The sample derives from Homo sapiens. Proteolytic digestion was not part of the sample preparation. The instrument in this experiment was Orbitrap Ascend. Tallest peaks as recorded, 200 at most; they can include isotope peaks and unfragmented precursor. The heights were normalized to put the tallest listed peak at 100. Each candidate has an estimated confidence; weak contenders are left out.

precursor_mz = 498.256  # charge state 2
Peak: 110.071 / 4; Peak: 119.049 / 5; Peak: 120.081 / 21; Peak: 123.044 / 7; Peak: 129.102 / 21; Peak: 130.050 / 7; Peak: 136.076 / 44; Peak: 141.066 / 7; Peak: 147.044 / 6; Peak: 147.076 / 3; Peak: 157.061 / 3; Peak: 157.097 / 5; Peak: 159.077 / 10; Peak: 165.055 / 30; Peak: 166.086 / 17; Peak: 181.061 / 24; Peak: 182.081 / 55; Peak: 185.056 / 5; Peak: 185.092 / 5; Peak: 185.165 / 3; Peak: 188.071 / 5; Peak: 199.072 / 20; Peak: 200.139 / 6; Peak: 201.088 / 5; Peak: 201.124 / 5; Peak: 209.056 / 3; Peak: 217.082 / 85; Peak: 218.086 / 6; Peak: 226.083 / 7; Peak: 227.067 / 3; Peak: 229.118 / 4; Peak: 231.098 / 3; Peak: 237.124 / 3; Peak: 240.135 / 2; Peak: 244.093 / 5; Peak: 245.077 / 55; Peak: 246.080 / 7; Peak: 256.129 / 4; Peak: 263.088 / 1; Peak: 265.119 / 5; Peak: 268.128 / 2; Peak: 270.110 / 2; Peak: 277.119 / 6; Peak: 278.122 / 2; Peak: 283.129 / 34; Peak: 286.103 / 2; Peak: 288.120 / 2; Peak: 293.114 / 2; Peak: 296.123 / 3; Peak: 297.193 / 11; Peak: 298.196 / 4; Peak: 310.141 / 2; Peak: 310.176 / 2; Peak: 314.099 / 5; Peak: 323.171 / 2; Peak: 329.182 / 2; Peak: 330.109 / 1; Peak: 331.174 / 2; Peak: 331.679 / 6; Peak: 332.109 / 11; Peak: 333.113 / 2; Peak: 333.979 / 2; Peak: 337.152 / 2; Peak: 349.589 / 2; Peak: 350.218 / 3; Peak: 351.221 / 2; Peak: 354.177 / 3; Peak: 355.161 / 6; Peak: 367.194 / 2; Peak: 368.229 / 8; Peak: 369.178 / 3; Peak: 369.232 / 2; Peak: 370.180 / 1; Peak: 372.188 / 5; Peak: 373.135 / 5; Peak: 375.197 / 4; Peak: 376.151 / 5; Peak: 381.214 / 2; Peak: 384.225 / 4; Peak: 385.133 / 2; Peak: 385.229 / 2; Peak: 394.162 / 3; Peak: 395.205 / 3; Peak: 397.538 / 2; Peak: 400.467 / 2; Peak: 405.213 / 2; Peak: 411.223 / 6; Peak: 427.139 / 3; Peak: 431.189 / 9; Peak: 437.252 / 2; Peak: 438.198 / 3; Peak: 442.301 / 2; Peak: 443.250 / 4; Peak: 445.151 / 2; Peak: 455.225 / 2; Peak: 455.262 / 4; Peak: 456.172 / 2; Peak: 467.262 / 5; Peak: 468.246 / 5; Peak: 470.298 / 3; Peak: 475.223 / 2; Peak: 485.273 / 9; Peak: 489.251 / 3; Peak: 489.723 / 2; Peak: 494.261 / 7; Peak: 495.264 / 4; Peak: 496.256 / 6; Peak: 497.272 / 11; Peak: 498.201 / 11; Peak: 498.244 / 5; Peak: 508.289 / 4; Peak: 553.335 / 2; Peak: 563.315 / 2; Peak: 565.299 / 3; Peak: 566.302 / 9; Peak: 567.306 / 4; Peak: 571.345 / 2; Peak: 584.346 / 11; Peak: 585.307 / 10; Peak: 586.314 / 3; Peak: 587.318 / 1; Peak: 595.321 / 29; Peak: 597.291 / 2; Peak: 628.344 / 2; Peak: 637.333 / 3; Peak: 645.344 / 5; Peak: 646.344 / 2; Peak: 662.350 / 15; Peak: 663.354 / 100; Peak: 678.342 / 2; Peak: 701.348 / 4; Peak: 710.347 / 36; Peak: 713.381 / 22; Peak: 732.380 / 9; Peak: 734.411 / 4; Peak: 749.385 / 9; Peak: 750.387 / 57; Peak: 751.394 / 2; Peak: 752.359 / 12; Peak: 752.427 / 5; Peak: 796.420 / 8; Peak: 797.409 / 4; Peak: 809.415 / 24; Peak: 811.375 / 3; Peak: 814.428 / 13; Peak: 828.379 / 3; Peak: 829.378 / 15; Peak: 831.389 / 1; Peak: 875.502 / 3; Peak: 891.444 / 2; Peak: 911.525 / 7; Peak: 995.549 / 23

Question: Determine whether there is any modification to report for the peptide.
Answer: No, none to report.

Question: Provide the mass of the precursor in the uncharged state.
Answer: In daltons, 994.497, from (m/z − 1.00728) × 2.

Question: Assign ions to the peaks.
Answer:
136.076 → imm. Y
182.081 → y1
226.083 → b2-H2O
227.067 → b2-NH3
244.093 → b2
265.119 → y2-H2O
283.129 → y2
354.177 → b3-H2O
355.161 → b3-NH3
372.188 → b3
394.162 → y3-H2O
443.250 → internal IVET
467.262 → b4-H2O
468.246 → b4-NH3
470.298 → internal EKIV
485.273 → b4
489.251 → precursor-H2O++
584.346 → b5
713.381 → b6
734.411 → y6-H2O
752.427 → y6
796.420 → b7-H2O
797.409 → b7-NH3
814.428 → b7

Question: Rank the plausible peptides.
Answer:
1. NEKIVETY (99%)
Another precursor seems to contribute: DESPAKAEF, 2+, precursor 497.23. Ions: y1 166.086, b2 245.077, b3 332.109, y4 494.261, y5 565.299, y6 662.350, y7 749.385, b8 828.379